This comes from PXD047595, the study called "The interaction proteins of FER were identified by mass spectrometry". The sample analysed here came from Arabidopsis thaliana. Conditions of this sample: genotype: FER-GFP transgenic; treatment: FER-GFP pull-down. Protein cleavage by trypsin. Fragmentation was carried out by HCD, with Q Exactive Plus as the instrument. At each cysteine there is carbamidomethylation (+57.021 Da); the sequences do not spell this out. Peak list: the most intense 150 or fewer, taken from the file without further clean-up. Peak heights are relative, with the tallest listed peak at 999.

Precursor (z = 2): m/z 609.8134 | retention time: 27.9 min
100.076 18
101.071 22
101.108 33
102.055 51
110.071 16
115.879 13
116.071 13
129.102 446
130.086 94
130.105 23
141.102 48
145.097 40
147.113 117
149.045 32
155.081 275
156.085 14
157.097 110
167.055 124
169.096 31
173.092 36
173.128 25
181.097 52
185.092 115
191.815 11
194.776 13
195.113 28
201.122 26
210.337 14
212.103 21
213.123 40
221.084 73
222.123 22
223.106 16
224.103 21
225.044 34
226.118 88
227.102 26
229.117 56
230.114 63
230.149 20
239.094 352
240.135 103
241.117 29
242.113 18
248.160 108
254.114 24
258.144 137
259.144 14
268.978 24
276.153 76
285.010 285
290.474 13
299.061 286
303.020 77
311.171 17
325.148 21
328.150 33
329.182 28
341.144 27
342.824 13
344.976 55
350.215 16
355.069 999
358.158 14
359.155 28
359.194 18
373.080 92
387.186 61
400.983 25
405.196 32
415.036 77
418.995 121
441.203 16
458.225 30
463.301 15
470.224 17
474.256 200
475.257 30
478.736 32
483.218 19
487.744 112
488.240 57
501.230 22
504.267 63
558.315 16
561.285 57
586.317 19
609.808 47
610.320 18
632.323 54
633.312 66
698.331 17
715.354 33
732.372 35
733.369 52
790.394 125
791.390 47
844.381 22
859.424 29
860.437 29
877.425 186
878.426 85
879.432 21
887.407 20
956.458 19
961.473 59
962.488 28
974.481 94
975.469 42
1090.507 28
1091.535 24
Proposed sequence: KETQVEVEEK, 0.90
Modified residues: none; Molecular formula: C51H87N13O21; Precursor mass error: -1.4 ppm; Cleavages seen: 9 of 9; Neutral mass: 1217.612 Da; Order not fixed by the main ion series: none
Annotation:
m/z 147.11: y(1)
m/z 276.15: y(2)
m/z 405.20: y(3)
m/z 504.27: y(4)
m/z 633.31: y(5)
m/z 732.37: y(6)
m/z 961.47: y(8)
m/z 1090.51: y(9)
m/z 258.14: b(2)
m/z 359.19: b(3)
m/z 586.32: b(5)
m/z 715.35: b(6)
m/z 129.10: y(1)-H2O
m/z 130.09: y(1)-NH3
m/z 387.19: y(3)-H2O
m/z 240.14: b(2)-H2O
m/z 241.12: b(2)-NH3
m/z 470.22: b(4)-NH3
m/z 698.33: b(6)-NH3
m/z 101.11: a(1)
m/z 230.15: a(2)
m/z 609.81: p 2+
m/z 101.07: imm(Q)
m/z 102.06: imm(E)
m/z 130.11: y(1)-H2O iso1